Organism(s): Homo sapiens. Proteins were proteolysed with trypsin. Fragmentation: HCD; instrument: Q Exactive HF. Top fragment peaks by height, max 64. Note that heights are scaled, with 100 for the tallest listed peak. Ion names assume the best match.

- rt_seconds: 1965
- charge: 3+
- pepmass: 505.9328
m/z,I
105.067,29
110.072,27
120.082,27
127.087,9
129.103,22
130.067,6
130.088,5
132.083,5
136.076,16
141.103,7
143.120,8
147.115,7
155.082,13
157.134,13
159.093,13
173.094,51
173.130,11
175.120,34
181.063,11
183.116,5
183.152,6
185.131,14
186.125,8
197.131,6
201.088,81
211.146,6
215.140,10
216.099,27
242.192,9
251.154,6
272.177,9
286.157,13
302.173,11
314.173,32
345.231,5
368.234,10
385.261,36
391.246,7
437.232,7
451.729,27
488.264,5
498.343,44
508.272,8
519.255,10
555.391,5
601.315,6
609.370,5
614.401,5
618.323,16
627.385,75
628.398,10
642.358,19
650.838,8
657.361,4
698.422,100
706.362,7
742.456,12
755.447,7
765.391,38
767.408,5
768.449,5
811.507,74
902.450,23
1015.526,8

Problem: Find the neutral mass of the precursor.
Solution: Computed: 1514.777 Da. Method: (m/z − 1.00728) × 3.

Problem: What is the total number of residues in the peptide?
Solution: A total of 12 residues.

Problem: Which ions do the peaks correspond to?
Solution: 765.391 is y_6 | 175.120 is y_1 | 216.099 is b_2 | 120.082 is immonium F | 451.729 is y_7^2 | 110.072 is immonium H | 902.450 is y_7 | 618.323 is y_5 | 159.093 is immonium W | 519.255 is y_4 | 508.272 is y_8^2 | 437.232 is int WIH | 706.362 is y_11-17^2 | 601.315 is y_9^2

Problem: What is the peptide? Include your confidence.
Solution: SQVWIHFVTNER
P(correct): 99%
Alternatives: none